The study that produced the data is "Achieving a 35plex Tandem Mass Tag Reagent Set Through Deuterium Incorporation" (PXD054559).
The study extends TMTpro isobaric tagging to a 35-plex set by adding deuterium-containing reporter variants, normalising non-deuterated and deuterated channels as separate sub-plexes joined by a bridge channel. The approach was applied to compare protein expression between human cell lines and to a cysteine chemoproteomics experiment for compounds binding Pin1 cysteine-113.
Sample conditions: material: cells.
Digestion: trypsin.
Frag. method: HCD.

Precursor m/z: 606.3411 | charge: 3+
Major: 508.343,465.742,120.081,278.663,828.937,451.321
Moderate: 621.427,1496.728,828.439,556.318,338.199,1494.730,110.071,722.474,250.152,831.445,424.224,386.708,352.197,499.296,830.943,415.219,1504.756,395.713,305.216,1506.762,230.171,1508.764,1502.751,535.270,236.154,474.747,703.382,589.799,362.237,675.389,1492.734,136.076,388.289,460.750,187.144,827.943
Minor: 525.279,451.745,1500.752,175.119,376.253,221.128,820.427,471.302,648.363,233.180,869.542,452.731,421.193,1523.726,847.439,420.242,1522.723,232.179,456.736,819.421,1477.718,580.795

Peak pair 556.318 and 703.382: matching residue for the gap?
They sit 147.064 apart, and that matches phenylalanine (F) (residue mass 147.068).

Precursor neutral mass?
1816.001 Da, from (m/z − 1.00728) × 3.

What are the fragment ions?
y1 +K(+304.21) = 451.321, y2 +G = 508.343, y3 +L = 621.427, y4 +T = 722.474, y5 +F = 869.542, b1 +(+304.21)-G = 362.237, b2 +H = 499.296, b2(2+) = 250.152, b3 +G = 556.318, b3(2+) = 278.663, b4 +F = 703.382, b4(2+) = 352.197, b5(2+) +S = 395.713, b6 +G = 847.439, b6(2+) = 424.224, b7(2+) +T = 474.747, b5-H2O(2+) = 386.708, b6-H2O(2+) = 415.219, b7-H2O(2+) = 465.742, b9-H2O(2+) = 589.799, a2 = 471.302, a4 = 675.389, immonium H = 110.071, immonium F = 120.081, whole tag = 305.216

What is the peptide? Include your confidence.
(+304.21)-GHGFSGTFTLGK(+304.21), fairly confident

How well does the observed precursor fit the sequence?
The calculated value is m/z 606.3449, and the resulting error is -6.3 ppm.

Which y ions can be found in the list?
y1, y2, y3, y4 and y5.